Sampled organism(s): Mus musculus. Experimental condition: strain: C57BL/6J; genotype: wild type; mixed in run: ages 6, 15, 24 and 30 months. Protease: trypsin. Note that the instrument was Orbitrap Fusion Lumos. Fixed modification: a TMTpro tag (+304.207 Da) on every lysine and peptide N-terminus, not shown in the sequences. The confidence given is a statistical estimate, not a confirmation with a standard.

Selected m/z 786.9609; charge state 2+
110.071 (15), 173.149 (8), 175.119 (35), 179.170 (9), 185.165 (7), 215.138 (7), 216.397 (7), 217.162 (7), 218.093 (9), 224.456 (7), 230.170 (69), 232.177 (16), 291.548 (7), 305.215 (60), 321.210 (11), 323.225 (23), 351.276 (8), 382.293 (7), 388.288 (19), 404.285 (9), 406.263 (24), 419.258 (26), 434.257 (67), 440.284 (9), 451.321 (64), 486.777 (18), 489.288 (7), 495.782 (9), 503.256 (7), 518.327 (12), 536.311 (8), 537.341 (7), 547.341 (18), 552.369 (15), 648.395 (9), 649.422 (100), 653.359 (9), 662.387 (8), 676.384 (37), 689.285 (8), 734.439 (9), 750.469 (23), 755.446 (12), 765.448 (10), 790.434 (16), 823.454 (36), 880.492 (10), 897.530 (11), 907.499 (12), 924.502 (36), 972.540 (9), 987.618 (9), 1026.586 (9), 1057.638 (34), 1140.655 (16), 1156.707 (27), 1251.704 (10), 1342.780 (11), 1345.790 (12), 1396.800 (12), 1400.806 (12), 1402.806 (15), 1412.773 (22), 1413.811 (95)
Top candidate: EIEFTPTK
Match confidence: 0.99
Other candidates: nothing close
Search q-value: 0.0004; From protein: Acetyl-CoA carboxylase 2 (Acacb, E9Q4Z2); Position in protein: 2023-2030
Peak annotations:
110.071 15 unknown
173.149 8 unknown
175.119 35 unknown
179.170 9 unknown
185.165 7 unknown
215.138 7 unknown
216.397 7 unknown
217.162 7 unknown
218.093 9 unknown
224.456 7 unknown
230.170 69 unknown
232.177 16 unknown
291.548 7 unknown
305.215 60 cleaved tag
321.210 11 unknown
323.225 23 unknown
351.276 8 unknown
382.293 7 unknown
388.288 19 unknown
404.285 9 unknown
406.263 24 a1
419.258 26 unknown
434.257 67 b1
440.284 9 unknown
451.321 64 y1
486.777 18 unknown
489.288 7 unknown
495.782 9 unknown
503.256 7 unknown
518.327 12 unknown
536.311 8 unknown
537.341 7 unknown
547.341 18 b2
552.369 15 y2
648.395 9 a3
649.422 100 y3
653.359 9 unknown
662.387 8 unknown
676.384 37 b3
689.285 8 unknown
734.439 9 unknown
750.469 23 y4
755.446 12 unknown
765.448 10 unknown
790.434 16 unknown
823.454 36 b4
880.492 10 unknown
897.530 11 y5
907.499 12 unknown
924.502 36 b5
972.540 9 unknown
987.618 9 unknown
1026.586 9 y6
1057.638 34 unknown
1140.655 16 unknown
1156.707 27 unknown
1251.704 10 unknown
1342.780 11 unknown
1345.790 12 unknown
1396.800 12 unknown
1400.806 12 unknown
1402.806 15 unknown
1412.773 22 unknown
1413.811 95 unknown